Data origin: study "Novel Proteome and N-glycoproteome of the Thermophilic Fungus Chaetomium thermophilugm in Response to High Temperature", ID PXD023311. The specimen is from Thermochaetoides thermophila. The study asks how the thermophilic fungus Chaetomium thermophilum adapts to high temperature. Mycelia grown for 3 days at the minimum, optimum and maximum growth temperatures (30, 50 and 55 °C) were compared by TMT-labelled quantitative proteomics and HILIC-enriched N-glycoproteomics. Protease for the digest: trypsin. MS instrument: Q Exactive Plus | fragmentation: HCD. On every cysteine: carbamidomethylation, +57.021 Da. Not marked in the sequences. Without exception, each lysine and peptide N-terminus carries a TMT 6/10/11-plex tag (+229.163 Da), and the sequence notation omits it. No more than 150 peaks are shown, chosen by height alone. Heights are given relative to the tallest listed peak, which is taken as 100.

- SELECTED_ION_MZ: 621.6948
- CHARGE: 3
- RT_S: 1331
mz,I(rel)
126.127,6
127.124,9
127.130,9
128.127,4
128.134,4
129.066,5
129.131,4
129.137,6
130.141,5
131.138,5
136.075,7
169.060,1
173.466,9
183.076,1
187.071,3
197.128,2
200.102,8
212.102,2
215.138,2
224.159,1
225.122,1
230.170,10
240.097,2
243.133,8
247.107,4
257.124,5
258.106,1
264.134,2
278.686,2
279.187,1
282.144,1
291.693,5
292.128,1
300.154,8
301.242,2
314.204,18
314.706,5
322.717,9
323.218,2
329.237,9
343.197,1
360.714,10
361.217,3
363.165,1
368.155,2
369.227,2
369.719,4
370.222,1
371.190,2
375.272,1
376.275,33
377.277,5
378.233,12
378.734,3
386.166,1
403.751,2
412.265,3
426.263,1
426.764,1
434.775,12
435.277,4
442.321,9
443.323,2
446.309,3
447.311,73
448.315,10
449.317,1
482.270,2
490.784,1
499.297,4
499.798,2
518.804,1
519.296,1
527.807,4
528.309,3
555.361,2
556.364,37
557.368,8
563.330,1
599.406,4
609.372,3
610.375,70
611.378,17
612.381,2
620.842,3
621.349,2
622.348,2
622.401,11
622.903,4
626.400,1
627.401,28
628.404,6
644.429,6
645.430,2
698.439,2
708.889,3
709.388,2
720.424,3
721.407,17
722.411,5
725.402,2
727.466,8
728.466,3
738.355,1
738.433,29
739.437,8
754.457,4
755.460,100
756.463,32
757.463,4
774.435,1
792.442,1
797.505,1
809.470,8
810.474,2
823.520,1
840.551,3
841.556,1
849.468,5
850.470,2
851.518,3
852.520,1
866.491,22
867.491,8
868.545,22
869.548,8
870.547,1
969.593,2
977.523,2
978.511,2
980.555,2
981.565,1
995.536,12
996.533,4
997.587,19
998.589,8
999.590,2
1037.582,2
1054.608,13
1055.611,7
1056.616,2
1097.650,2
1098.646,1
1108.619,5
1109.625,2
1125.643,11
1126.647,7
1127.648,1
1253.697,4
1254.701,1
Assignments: 376.275 [y(1)], 447.311 [y(2)], 224.159 [y(2)²⁺], 610.375 [y(3)], 738.433 [y(4)], 369.719 [y(4)²⁺], 809.470 [y(5)], 866.491 [y(6)], 995.536 [y(7)], 1108.619 [y(8)], 329.237 [b(1)], 442.321 [b(2)], 556.364 [b(3)], 627.401 [b(4)], 755.460 [b(5)], 868.545 [b(6)], 997.587 [b(7)], 1054.608 [b(8)], 1125.643 [b(9)], 1253.697 [b(10)], 720.424 [y(4)-H2O], 721.407 [y(4)-NH3], 792.442 [y(5)-NH3], 849.468 [y(6)-NH3], 977.523 [y(7)-H2O], 978.511 [y(7)-NH3], 851.518 [b(6)-NH3], 980.555 [b(7)-NH3], 1037.582 [b(8)-NH3], 301.242 [a(1)], 599.406 [a(4)], 727.466 [a(5)], 840.551 [a(6)], 969.593 [a(7)], 1097.650 [a(9)], 129.066 [GA internal], 169.060 [EG-H2O internal], 187.071 [EG internal], 200.102 [AQ internal], 215.138 [LE-CO internal], 225.122 [LE-H2O internal], 240.097 [EGA-H2O internal], 243.133 [LE internal], 257.124 [GAQ internal], 258.106 [EGA internal], 264.134 [QY-CO internal], 282.144 [LEG-H2O internal], 292.128 [QY internal], 300.154 [LEG internal], 363.165 [AQY internal], 371.190 [QLE internal], 386.166 [EGAQ internal], 136.075 [imm. Y], 230.170 [intact tag], 126.127 [reporter], 127.124 [reporter], 127.130 [reporter], 128.127 [reporter], 128.134 [reporter], 129.131 [reporter], 129.137 [reporter], 130.141 [reporter], 131.138 [reporter], 370.222 [y(4)²⁺ 13C], 377.277 [y(1) 13C], 443.323 [b(2) 13C], 448.315 [y(2) 13C], 449.317 [y(2) 13C2], 557.368 [b(3) 13C], 611.378 [y(3) 13C], 612.381 [y(3) 13C2], 628.404 [b(4) 13C], 722.411 [y(4)-NH3 13C], 728.466 [a(5) 13C], 739.437 [y(4) 13C], 756.463 [b(5) 13C], 757.463 [b(5) 13C2], 810.474 [y(5) 13C], 841.556 [a(6) 13C], 850.470 [y(6)-NH3 13C], 852.520 [b(6)-NH3 13C], 867.491 [y(6) 13C], 869.548 [b(6) 13C], 870.547 [b(6) 13C2], 981.565 [b(7)-NH3 13C], 996.533 [y(7) 13C], 998.589 [b(7) 13C], 999.590 [b(7) 13C2], 1055.611 [b(8) 13C], 1056.616 [b(8) 13C2], 1098.646 [a(9) 13C], 1109.625 [y(8) 13C], 1126.647 [b(9) 13C], 1127.648 [b(9) 13C2], 1254.701 [b(10) 13C]
Possible sequences:
  VLNAQLEGAQYAK - almost certain, 99%
Mods: only the fixed ones; Precursor error: -2.2 ppm; Backbone bonds with an ion: 12 of 12; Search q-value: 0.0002; Protein match: Eukaryotic translation initiation factor 3 subunit K (CTHT_0019100, G0S2Z7); Species: Chaetomium thermophilum